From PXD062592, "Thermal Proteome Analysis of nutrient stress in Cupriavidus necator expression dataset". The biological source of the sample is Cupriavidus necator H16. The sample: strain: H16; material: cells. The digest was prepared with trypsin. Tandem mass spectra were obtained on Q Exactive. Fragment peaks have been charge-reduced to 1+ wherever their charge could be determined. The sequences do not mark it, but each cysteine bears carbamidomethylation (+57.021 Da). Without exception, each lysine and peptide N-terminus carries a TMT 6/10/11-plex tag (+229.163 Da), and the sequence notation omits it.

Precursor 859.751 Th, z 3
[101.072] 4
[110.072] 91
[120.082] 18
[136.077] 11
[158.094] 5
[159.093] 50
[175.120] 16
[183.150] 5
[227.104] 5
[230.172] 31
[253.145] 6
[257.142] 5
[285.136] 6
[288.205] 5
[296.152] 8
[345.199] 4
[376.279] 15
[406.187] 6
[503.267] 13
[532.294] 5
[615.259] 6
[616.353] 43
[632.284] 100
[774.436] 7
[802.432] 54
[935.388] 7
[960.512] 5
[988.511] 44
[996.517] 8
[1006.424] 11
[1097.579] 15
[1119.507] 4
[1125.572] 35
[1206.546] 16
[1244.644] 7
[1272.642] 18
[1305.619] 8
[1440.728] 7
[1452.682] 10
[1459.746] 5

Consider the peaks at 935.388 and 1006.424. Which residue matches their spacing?
A residue mass of 71.037, that of alanine (A), matches the observed gap of 71.036.

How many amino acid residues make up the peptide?
Length: 20 residues.

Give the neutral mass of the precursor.
With 1.00728 as the proton mass, (m/z − 1.00728) × 3 = 2576.231 Da.

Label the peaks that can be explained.
m/z 632.284: y(5)
m/z 110.072: imm. H
m/z 802.432: b(5)
m/z 159.093: imm. W
m/z 988.511: b(6)
m/z 616.353: b(4)
m/z 1125.572: b(7)
m/z 230.172: intact tag
m/z 120.082: imm. F
m/z 1272.642: b(8)
m/z 175.120: y(1)
m/z 1206.546: y(11)
m/z 1097.579: a(7)
m/z 503.267: b(3)
m/z 1006.424: y(9)
m/z 1452.682: y(13)
m/z 1305.619: y(12)
m/z 1440.728: b(10)-H2O
m/z 774.436: a(5)
m/z 1244.644: a(8)
m/z 935.388: y(8)
m/z 615.259: y(5)-NH3
m/z 406.187: y(3)
m/z 285.136: internal HF
m/z 227.104: internal PE
m/z 257.142: internal HF-CO
m/z 960.512: a(6)
m/z 158.094: y(1)-NH3
m/z 345.199: b(1)
m/z 1119.507: y(10)

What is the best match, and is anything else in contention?
DSALWWHFVSLASTDPECAR
Probability correct: 99%

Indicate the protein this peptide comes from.
TetR/AcrR family transcriptional regulator (E6A55_04270, A0AAE5ZBS0), residues 127 to 146; it is shared, with other genes numbering 1.

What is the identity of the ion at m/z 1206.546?
Peak at m/z 1206.546, assigned y(11): the last 11 residues (SLASTDPECAR), charge 1+.

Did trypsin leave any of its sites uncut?
No missed sites.

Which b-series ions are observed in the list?
b1, b3, b4, b5, b6, b7 and b8.